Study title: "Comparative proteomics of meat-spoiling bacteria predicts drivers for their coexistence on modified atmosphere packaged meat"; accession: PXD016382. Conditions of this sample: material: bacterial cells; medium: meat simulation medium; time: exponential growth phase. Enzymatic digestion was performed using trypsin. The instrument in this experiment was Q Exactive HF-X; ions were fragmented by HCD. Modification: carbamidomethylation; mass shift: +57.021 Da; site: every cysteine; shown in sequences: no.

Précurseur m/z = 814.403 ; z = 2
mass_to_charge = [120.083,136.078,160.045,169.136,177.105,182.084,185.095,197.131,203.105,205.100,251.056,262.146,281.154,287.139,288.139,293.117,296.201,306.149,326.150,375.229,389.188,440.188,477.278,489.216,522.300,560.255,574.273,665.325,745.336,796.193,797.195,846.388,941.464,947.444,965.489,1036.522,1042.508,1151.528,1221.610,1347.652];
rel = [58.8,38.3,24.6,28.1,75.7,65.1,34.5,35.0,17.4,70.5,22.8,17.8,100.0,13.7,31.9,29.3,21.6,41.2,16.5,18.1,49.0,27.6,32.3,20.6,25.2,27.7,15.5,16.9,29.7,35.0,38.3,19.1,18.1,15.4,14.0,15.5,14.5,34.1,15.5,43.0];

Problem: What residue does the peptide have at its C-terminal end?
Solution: Y (tyrosine).

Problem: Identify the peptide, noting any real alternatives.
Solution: GFTTGQAYSHTPVVY
Confidence in the match: 0.99

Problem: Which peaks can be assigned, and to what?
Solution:
| m/z | ion |
|---|---|
| 281.154 | y2 |
| 177.105 | a2 |
| 205.100 | b2 |
| 182.084 | y1 |
| 120.083 | immonium F |
| 389.188 | b4-H2O |
| 1347.652 | b13 |
| 306.149 | b3 |
| 136.078 | immonium Y |
| 197.131 | int. PV |
| 185.095 | int. TT-H2O |
| 1151.528 | b11 |
| 477.278 | y4 |
| 288.139 | b3-H2O |
| 169.136 | int. PV-CO |
| 296.201 | int. PVV |
| 489.216 | int. YSHT |
| 203.105 | int. TT |
| 665.325 | b13-H2O²⁺ |
| 326.150 | int. SHT |
| 1036.522 | y9 |
| 1221.610 | y11 |
| 574.273 | b6-H2O |
| 965.489 | y8 |
| 287.139 | int. TGQ |

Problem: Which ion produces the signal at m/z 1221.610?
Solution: Ion: y11. m/z: 1221.610. Corresponds to the last 11 residues (GQAYSHTPVVY), charge 1+.